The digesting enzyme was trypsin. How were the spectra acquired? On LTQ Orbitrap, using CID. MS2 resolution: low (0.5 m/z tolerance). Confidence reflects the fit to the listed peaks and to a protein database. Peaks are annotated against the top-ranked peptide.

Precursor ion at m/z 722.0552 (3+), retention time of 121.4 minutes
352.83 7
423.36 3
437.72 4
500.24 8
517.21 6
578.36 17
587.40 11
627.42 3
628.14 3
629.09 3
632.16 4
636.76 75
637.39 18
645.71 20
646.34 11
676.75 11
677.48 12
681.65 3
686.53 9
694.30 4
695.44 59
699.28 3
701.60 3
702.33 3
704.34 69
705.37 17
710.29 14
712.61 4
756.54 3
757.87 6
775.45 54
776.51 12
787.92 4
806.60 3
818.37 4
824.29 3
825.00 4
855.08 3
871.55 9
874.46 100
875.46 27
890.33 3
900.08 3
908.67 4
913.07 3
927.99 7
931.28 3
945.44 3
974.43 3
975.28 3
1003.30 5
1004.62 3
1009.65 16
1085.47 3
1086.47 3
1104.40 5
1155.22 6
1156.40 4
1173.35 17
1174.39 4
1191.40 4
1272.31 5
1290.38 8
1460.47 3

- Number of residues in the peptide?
  Its length is 20 residues.

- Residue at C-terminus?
  Lysine, i.e. K.

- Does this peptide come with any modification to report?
  No modification to report.

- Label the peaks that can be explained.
  704.34 (y6); 352.83 (y6++); 775.45 (y7 +A); 874.46 (y8 +V); 437.72 (y8++); 702.33 (y13++); 824.29 (y15++ +ED); 1004.62 (y18++ +FNV); 517.21 (b5); 646.34 (b6 +E); 890.33 (b8 +DE); 1003.30 (b9 +I); 1104.40 (b10 +T); 1191.40 (b11 +S); 645.71 (b12++ +V); 695.44 (b13++ +V); 871.55 (b17++); 927.99 (b18++ +L); 1009.65 (b19++ +Y); 500.24 (b5-NH3); 1086.47 (b10-H2O); 587.40 (b11-H2O++); 636.76 (b12-H2O++); 686.53 (b13-H2O++); 705.37 (y6 M+1); 776.51 (y7 M+1); 875.46 (y8 M+1)

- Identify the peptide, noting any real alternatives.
  GVFNVEDEITSVVAPAILYK - 99%